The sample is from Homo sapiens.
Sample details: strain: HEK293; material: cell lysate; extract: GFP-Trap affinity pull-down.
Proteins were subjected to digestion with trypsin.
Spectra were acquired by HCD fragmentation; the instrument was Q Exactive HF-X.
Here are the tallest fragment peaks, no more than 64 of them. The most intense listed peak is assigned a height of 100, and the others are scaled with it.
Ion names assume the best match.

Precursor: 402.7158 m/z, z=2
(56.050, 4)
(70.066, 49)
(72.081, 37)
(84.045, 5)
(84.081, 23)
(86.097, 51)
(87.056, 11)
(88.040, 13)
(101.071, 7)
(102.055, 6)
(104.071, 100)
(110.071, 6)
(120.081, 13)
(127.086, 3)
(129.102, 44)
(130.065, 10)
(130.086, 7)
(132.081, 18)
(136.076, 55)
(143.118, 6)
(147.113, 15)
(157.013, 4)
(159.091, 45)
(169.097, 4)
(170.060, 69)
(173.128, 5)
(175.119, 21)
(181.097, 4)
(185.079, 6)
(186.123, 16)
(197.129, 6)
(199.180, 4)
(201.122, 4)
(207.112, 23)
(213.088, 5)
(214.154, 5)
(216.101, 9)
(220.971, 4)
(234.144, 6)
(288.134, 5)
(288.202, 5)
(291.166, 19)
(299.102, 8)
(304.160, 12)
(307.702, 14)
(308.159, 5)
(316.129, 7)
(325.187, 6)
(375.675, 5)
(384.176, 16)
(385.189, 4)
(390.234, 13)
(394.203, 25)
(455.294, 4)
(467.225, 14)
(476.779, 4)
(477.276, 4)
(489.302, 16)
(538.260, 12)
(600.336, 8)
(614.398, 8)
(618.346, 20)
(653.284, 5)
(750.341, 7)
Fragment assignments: Imm-V = 72.08, Imm-E-18 = 84.05, Imm-K-17 = 84.08, Imm-E = 102.06, y1-18 = 129.10, y1-17 = 130.09, y1 = 147.11, Imm-W = 159.09, y2 = 234.14, a2 = 288.13, y3 = 291.17, b2 = 316.13, y4 = 390.23, prec-17^2+ = 394.20, y5 = 489.30, y6-18 = 600.34, y6 = 618.35
Likeliest peptide: WEVVGSK (almost certain)
Theoretical neutral mass: 803.4178 Da
Cleavages seen: 6 of 6
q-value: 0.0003
Source protein: LIM domain-containing protein 1 (LIMD1, Q9UGP4)
Neutral mass: 803.417 Da